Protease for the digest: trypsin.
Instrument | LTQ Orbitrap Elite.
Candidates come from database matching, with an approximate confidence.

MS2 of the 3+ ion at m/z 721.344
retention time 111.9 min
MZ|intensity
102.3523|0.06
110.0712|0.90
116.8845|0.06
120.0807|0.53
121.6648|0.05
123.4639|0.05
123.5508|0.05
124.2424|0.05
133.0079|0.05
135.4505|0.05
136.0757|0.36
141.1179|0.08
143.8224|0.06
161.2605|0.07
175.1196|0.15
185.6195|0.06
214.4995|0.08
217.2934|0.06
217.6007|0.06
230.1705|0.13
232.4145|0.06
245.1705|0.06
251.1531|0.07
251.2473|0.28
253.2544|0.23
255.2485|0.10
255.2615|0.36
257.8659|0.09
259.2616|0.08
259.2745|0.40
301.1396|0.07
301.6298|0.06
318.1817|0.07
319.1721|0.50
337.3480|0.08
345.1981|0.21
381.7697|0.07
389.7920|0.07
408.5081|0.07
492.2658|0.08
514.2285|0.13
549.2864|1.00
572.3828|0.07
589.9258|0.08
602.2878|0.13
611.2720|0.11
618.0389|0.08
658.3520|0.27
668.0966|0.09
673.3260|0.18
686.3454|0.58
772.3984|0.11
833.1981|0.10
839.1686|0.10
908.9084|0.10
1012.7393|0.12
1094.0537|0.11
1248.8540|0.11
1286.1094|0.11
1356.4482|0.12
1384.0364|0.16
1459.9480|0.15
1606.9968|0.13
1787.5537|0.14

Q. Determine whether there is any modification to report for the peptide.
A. Yes, record a TMT 6/10/11-plex tag on the N-terminus.

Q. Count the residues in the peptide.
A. Peptide length = 18 residues.

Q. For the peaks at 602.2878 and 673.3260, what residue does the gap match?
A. With a residue mass of 71.0371, alanine (A) matches the gap of 71.0382.

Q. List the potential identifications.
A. (+229.16)-DFGHFYGSSYVAAPDGSR (confidence 99%)

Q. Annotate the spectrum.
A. y1 +R at 175.1196, y3 +GS at 319.1721, y4++ +D at 217.6007, y6 +AP at 602.2878, y7 +A at 673.3260, y8 +V at 772.3984, b1 +(+229.16)-D at 345.1981, b2 +F at 492.2658, b3 +G at 549.2864, b4 +H at 686.3454, y5-NH3 at 514.2285, a4 at 658.3520, H immonium at 110.0712, F immonium at 120.0807, Y immonium at 136.0757, whole tag at 230.1705

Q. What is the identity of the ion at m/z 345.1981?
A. m/z: 345.1981 | Ion: b1 | Description: the first residue (D), charge 1+

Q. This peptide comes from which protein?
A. Beta-ureidopropionase (MGAL_10B078571, A0A8B6BRQ2), residues 1423 to 1440.